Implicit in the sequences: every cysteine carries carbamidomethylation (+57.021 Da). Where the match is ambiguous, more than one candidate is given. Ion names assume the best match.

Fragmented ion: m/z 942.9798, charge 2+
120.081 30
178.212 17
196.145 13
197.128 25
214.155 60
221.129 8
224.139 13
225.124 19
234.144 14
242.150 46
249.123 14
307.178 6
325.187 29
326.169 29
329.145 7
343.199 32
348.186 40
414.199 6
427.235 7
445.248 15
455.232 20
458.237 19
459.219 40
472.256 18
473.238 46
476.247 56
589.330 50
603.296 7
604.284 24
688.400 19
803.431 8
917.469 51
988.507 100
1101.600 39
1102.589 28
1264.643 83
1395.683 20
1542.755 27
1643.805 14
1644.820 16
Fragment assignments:
mz,ion
234.144,y2
348.186,y3
476.247,y4
589.330,y5
688.400,y6
803.431,y7
917.469,y8
988.507,y9
1101.600,y10
1264.643,y11
1395.683,y12
1542.755,y13
1643.805,y14
242.150,b2
343.199,b3
458.237,y4-H2O
459.219,y4-NH3
224.139,b2-H2O
225.124,b2-NH3
325.187,b3-H2O
326.169,b3-NH3
472.256,b4-H2O
473.238,b4-NH3
603.296,b5-H2O
604.284,b5-NH3
214.155,a2
221.129,internal TF-CO
249.123,internal TF
329.145,internal NDV
414.199,internal LAND
120.081,imm(F)
1644.820,y14 isotope
Rank 1: QLTFMYLANDVIQNSK (very high)
Modified residues: none
Monoisotopic mass: 1883.9451 Da
Mass error: -0.0 ppm
Explained intensity: 88%
Bond coverage: 13 of 15
Precursor neutral mass: 1883.945 Da
Stretches of unproven order: Q1-L2, S15-K16

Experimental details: Species in the dataset: Spodoptera frugiperda and Trichoplusia ni. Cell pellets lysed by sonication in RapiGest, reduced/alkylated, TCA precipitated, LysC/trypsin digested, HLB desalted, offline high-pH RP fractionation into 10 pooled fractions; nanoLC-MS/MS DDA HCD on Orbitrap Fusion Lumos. Sample details: strain: High Five; material: cells; extract: tryptic peptides, high pH reversed-phase prefractionated; method: MaxQuant Andromeda peak list, HCD FTMS. Protein cleavage by trypsin. The software merged each recognised isotope cluster into one peak at charge 1.